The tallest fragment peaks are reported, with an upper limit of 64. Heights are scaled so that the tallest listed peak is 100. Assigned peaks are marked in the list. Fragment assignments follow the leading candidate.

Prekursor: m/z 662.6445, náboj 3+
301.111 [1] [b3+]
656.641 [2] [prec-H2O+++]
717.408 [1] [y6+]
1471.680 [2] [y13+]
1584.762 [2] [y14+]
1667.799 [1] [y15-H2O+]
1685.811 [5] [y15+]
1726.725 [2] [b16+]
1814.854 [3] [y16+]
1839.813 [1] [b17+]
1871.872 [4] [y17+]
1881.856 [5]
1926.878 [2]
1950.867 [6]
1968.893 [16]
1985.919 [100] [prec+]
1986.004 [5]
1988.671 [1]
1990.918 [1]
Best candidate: NGETLDSISSNLLETNLK plus a calcium ion in place of two protons (+37.947 Da), site not determined
How sure: about even
Alternatives: none
Measured neutral mass: 1984.912 Da

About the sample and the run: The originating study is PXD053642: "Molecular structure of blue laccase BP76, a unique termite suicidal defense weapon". The sample originates from Neocapritermes taracua. Experimental condition: material: purified blue laccase BP76 protein; extract: LysC and trypsin digest. The protease here was trypsin. Note that the instrument was timsTOF SCP.